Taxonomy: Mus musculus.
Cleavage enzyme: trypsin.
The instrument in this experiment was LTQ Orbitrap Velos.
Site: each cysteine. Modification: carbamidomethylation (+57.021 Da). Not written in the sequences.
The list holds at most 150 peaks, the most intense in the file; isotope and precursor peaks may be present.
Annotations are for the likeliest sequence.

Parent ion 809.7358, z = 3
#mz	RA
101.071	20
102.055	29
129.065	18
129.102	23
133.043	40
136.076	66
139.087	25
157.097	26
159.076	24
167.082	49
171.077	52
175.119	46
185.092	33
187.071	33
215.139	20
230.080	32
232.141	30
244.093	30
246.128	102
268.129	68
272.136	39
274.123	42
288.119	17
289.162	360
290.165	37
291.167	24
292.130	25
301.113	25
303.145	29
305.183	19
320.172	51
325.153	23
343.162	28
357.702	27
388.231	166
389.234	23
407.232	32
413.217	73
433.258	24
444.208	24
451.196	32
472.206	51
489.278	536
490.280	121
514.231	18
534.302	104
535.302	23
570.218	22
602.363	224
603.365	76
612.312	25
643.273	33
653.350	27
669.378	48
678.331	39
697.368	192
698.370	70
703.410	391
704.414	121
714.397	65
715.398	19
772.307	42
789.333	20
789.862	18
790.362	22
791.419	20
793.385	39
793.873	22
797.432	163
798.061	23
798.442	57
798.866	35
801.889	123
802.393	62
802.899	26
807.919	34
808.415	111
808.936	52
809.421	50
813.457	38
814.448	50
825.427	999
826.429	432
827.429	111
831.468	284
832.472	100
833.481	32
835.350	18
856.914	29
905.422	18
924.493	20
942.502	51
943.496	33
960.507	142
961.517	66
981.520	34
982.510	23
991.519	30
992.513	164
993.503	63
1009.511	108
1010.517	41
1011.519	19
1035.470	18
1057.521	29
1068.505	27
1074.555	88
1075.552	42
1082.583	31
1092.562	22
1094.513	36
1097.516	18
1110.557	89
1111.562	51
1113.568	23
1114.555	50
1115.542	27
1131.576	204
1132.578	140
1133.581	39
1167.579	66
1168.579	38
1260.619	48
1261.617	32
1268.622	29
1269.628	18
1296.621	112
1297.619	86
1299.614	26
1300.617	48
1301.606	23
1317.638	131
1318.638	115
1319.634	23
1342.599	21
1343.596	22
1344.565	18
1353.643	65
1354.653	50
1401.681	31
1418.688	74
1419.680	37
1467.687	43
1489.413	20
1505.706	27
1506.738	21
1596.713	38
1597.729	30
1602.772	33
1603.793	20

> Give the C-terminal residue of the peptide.
Arginine, R.

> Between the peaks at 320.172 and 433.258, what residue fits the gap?
Measured gap 113.086 versus residue mass 113.084: a match to leucine or isoleucine (L/I).

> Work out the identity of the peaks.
{"175.119": "y1", "232.141": "y2", "289.162": "y3", "388.231": "y4", "489.278": "y5", "602.363": "y6", "703.410": "y7", "831.468": "y8", "960.507": "y9", "1074.555": "y10", "1131.576": "y11", "1260.619": "y12", "1317.638": "y13", "1418.688": "y14", "1602.772": "y16", "801.889": "y16^2+", "320.172": "b2", "433.258": "b3", "534.302": "b4", "697.368": "b5", "825.427": "b6", "413.217": "b6^2+", "1009.511": "b8", "1110.557": "b9", "1167.579": "b10", "1296.621": "b11", "1353.643": "b12", "1467.687": "b13", "798.866": "b14^2+", "272.136": "y3-NH3", "813.457": "y8-H2O", "814.448": "y8-NH3", "407.232": "y8-H2O^2+", "942.502": "y9-H2O", "1057.521": "y10-NH3", "1113.568": "y11-H2O", "1114.555": "y11-NH3", "1300.617": "y13-NH3", "856.914": "y17-H2O^2+", "303.145": "b2-NH3", "789.862": "b14-H2O^2+", "790.362": "b14-NH3^2+", "797.432": "a6", "981.520": "a8", "1268.622": "a11", "129.102": "int. VG-CO", "157.097": "int. VG", "159.076": "int. TG", "167.082": "int. PS-H2O", "185.092": "int. PS", "187.071": "int. GE", "215.139": "int. IT", "244.093": "int. NE", "288.119": "int. TGE", "292.130": "int. YQ", "301.113": "int. EGN", "343.162": "int. PSTG", "472.206": "int. PSTGE", "101.071": "imm. Q", "102.055": "imm. E", "136.076": "imm. Y", "290.165": "y3 iso1", "389.234": "y4 iso1", "490.280": "y5 iso1", "535.302": "b4 iso1", "603.365": "y6 iso1", "698.370": "b5 iso1", "704.414": "y7 iso1", "798.442": "a6 iso1", "802.393": "y16^2+ iso1", "802.899": "y16^2+ iso2", "826.429": "b6 iso1", "827.429": "b6 iso2", "832.472": "y8 iso1", "833.481": "y8 iso2", "961.517": "y9 iso1", "1010.517": "b8 iso1", "1011.519": "b8 iso2", "1075.552": "y10 iso1", "1111.562": "b9 iso1", "1132.578": "y11 iso1", "1133.581": "y11 iso2", "1168.579": "b10 iso1", "1261.617": "y12 iso1", "1269.628": "a11 iso1", "1297.619": "b11 iso1", "1318.638": "y13 iso1", "1319.634": "y13 iso2", "1354.653": "b12 iso1", "1419.680": "y14 iso1"}

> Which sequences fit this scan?
YRITYQPSTGEGNEQTITVGGR [99%]